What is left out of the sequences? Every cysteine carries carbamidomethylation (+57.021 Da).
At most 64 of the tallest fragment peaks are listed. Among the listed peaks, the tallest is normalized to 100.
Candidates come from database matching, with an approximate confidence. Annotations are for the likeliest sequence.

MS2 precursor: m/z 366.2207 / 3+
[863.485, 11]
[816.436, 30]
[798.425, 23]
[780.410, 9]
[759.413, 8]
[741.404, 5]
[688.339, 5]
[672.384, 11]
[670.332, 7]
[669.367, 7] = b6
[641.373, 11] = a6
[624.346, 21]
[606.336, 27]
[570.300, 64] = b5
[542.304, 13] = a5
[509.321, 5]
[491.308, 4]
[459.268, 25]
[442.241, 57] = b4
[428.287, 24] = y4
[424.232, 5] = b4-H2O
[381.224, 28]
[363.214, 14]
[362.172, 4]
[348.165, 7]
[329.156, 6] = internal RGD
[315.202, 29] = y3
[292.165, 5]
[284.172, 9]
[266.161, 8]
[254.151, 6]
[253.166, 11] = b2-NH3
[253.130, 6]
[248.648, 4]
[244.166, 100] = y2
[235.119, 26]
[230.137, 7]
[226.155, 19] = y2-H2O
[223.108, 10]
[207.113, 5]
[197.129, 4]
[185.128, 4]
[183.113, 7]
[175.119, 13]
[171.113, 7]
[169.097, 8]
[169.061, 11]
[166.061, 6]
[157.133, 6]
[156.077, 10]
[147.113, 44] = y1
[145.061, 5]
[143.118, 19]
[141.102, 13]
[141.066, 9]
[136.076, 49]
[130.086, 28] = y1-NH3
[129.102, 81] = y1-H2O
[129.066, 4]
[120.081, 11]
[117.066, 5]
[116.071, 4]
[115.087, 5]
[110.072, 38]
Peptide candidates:
  LRGDQVLAPK (0.99)
Chemical formula: C48H85N15O14; Error: +0.2 ppm; Intensity explained: 47%; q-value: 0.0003; Protein: SFRICE_003544 (LOC118265403, A0A2H1V6R5); Species: Spodoptera frugiperda; Measured neutral mass: 1095.640 Da; Order taken from the database: L1-D4

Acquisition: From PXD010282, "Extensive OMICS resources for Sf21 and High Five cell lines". Organisms in this study: Spodoptera frugiperda and Trichoplusia ni. Sample details: strain: Sf21; material: cells; extract: tryptic peptides, high pH reversed-phase prefractionated; method: MaxQuant Andromeda peak list, HCD FTMS. The proteins underwent trypsin digestion. Charge deconvolution was applied to those fragments whose charge was readable.